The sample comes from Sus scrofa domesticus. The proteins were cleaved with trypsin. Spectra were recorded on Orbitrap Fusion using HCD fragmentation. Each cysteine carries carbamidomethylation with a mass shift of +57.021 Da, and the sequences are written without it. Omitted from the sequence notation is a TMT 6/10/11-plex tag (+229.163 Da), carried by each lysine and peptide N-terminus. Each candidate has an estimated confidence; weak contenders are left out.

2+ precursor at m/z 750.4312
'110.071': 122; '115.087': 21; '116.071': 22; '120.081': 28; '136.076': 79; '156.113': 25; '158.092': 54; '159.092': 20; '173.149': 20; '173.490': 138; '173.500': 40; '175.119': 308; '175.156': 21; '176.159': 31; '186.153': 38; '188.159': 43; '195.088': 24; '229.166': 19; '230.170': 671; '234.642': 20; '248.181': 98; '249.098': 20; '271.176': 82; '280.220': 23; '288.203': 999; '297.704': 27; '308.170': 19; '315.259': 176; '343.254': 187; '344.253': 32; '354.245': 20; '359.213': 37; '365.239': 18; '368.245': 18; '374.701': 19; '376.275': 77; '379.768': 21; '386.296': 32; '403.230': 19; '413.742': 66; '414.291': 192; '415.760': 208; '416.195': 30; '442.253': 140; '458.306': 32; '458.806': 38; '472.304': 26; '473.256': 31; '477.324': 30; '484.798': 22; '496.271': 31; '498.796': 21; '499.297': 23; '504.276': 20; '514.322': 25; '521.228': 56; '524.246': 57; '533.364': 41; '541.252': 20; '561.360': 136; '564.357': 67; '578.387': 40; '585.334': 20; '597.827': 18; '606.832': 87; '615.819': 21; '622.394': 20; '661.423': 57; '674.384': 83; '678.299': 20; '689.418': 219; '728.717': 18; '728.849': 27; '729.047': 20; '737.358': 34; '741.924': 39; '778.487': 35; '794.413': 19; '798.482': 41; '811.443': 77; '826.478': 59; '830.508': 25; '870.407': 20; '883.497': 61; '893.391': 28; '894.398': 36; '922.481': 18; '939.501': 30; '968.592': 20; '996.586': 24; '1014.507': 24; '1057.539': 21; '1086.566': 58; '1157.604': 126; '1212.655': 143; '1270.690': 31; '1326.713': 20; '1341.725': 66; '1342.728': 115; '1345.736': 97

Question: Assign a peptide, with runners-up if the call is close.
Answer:
#1 IAFQHGITDLR [firm]

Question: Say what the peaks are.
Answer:
110.07 immonium H
120.08 immonium F
158.09 y1-NH3
175.12 y1
195.09 int. HG
230.17 whole tag
271.18 y2-NH3
288.20 y2
308.17 int. HGI
315.26 a1
343.25 b1
386.30 a2
403.23 y3
413.74 b5^2
414.29 b2
442.25 b6^2
498.80 b7^2
499.30 b7^2+i
504.28 y4
533.36 a3
561.36 b3
597.83 b9-H2O^2
606.83 b9^2
661.42 a4
674.38 y6
689.42 b4
741.92 precursor-NH3^2
794.41 y7-NH3
798.48 a5
811.44 y7
826.48 b5
883.50 b6
922.48 y8-NH3
939.50 y8
968.59 a7
996.59 b7
1086.57 y9
1157.60 y10
1212.66 b9

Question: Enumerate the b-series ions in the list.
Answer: b1, b2, b3, b4, b5, b6, b7 and b9.

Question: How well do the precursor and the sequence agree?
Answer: Referenced to the computed m/z of 750.4302, the error is +1.3 ppm.